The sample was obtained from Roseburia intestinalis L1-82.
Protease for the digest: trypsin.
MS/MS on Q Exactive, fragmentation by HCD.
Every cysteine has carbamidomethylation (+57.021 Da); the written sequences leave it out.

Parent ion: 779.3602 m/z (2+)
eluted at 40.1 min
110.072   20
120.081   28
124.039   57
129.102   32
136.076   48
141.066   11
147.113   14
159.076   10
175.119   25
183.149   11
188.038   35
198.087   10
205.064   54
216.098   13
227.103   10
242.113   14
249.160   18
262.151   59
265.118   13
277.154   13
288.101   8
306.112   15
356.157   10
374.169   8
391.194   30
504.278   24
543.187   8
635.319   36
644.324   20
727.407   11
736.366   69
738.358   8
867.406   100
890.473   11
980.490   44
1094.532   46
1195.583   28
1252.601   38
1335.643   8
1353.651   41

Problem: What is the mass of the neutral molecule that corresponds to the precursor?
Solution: Mass (neutral) 1556.706 Da, computed as (m/z − 1.00728) × 2.

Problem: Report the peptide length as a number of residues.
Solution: It contains 14 residues.

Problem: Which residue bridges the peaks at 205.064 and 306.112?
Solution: With a residue mass of 101.048, threonine (T) matches the gap of 101.048.

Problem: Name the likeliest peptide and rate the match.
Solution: GM(+15.99)TGTNLMTMLESR (prob. 99%)

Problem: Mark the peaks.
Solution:
ion	m/z
y1 +R	175.119
y2 +S	262.151
y3 +E	391.194
y4 +L	504.278
y5 +M	635.319
y6 +T	736.366
y7 +M	867.406
y8 +L	980.490
y9 +N	1094.532
y10 +T	1195.583
y11 +G	1252.601
y12 +T	1353.651
b2 +GM(+15.99)	205.064
b3 +T	306.112
y3-NH3	374.169
y12-H2O	1335.643
b2-CH4SO	141.066
b3-CH4SO	242.113
b3-H2O	288.101
TG internal	159.076
TN-H2O internal	198.087
TN internal	216.098

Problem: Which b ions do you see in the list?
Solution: b2 and b3.

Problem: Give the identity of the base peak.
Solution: It is y7 at m/z 867.406: the last 7 residues (MTMLESR), charge 1+.

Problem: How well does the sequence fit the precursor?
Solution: From the calculated m/z, 779.3571, an error of +4.0 ppm follows.